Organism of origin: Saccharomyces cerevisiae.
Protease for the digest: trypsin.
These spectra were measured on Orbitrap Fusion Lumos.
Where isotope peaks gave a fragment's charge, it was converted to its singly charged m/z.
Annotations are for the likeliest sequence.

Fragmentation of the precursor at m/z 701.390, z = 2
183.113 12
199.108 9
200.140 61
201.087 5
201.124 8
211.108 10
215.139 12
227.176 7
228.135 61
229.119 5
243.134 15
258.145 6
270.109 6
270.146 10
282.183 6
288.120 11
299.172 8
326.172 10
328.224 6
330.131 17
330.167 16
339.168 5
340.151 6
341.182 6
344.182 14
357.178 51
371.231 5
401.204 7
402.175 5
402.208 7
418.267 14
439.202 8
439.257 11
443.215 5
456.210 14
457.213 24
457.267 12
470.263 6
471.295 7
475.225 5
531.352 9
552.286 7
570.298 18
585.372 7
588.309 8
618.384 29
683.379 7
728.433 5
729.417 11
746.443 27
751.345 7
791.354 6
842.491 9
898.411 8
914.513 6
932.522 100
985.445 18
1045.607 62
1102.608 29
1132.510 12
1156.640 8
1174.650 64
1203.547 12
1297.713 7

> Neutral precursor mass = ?
Computed: 1400.765 Da. Method: (m/z − 1.00728) × 2.

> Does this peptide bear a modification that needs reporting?
No.

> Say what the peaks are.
{"internal SL-H2O": 183.113, "a2": 200.140, "internal SL": 201.124, "b2-NH3": 211.108, "internal TL": 215.139, "b2": 228.135, "internal LE": 243.134, "internal SLG": 258.145, "b3-H2O": 339.168, "b3-NH3": 340.151, "b3": 357.178, "y4": 418.267, "b4": 470.263, "y5": 531.352, "y6": 618.384, "y7-H2O": 728.433, "y7-NH3": 729.417, "y7": 746.443, "y8-H2O": 914.513, "y8": 932.522, "y9": 1045.607, "y10-H2O": 1156.640, "y10": 1174.650}

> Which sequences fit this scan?
#1 NLEIWQSLGTLK, probability 0.99

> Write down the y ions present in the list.
y4, y5, y6, y7, y8, y9 and y10.

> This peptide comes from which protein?
20S-pre-rRNA D-site endonuclease NOB1 (NOB1, Q08444), residues 52 to 63.

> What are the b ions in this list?
b2, b3 and b4.

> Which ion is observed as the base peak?
That's y8 at m/z 932.522, in other words the last 8 residues (WQSLGTLK), charge 1+.